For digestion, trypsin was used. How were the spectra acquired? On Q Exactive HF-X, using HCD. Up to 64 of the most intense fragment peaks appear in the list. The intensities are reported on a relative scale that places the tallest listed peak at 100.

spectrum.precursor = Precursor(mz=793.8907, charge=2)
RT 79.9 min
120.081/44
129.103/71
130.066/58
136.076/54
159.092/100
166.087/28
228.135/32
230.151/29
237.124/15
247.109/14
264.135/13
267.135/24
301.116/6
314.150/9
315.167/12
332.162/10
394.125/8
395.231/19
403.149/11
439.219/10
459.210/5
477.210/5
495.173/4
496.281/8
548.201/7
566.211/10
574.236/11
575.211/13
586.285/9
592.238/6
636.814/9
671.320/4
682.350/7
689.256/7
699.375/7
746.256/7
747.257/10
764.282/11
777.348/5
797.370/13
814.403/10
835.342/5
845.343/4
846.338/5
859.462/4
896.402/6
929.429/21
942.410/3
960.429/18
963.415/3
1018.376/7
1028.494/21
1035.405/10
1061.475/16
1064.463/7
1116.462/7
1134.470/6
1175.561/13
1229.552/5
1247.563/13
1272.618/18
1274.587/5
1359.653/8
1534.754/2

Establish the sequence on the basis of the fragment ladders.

Precursor m/z 793.8907 at 2+ works out to 1585.767 Da neutral mass.

y series | from C-terminus | start H2O + H+ (19.018):
y(n) 439.219: +420.201 = a gap of unknown composition
y(n) 586.285: +147.066 = F
y(n) 699.375: +113.090 = L/I
y(n) 814.403: +115.028 = D
y(n) 929.429: +115.026 = D
y(n) 1028.494: +99.065 = V
y(n) 1175.561: +147.067 = F
y(n) 1272.618: +97.057 = P
y(n) 1359.653: +87.035 = S
Gap from the last y ion to MH+: 227.12 = a gap that fits A + R, or L/I + N, or Q + V (order open)

Beginning at a proton (1.007), read the b ions from the N-terminus:
b2 228.135: +227.128 = a gap that fits A + R, or L/I + N, or Q + V (order open)
b3 315.167: +87.032 = S

Sequence with mass gaps: [gap 227.128]SPFVDDLF[gap 420.201]. Mass does not tell L from I, so L stands for either.

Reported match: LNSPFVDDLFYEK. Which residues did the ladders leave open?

- LN: calculated 227.127, observed 227.128
- YEK: calculated 420.201, observed 420.201
Total: 1585.766 Da calculated, 1585.767 Da from the precursor.

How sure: 99%
Assigned peaks: {"120.081": "imm. F", "129.103": "y1-H2O", "136.076": "imm. Y", "228.135": "b2", "314.150": "internal SPF-H2O", "315.167": "b3", "332.162": "internal SPF", "439.219": "y3", "586.285": "y4", "636.814": "y10++", "671.320": "y11-H2O++", "682.350": "y5-NH3", "699.375": "y5", "797.370": "y6-NH3", "814.403": "y6", "929.429": "y7", "1028.494": "y8", "1175.561": "y9", "1272.618": "y10", "1359.653": "y11"}